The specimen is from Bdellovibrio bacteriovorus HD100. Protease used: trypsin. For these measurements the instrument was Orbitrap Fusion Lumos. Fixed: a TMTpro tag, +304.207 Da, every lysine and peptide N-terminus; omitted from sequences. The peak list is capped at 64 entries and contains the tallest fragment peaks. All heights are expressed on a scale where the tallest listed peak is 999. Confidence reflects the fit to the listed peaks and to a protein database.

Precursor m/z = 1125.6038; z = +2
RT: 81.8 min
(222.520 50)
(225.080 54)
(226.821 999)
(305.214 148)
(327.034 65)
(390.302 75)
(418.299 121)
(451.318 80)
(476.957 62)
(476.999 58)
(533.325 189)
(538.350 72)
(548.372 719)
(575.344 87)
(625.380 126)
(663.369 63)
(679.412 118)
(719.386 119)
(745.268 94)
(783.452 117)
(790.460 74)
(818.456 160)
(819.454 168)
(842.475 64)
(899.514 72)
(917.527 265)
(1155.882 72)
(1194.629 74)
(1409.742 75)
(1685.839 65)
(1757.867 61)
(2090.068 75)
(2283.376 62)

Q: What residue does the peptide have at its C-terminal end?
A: K, lysine.

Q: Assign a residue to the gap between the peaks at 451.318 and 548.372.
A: The gap is 97.054, which matches proline (P), residue mass 97.053.

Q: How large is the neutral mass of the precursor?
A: A neutral mass of 2249.193 Da follows from (m/z − 1.00728) × 2.

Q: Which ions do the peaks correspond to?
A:
305.214  whole tag
390.302  a1
418.299  b1
451.318  y1
533.325  b2
548.372  y2
679.412  y3
719.386  b4
790.460  a5
818.456  b5
819.454  b5 M+1
842.475  y4
899.514  b6-H2O
917.527  b6

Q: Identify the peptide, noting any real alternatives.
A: IDEGVVFEGASYMPK
Match probability: 99%
Could also be: none

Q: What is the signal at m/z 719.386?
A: m/z 719.386, ion b4, the first 4 residues (IDEG), charge 1+.

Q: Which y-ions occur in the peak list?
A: y1, y2, y3 and y4.

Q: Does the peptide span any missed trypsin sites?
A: No missed cleavages.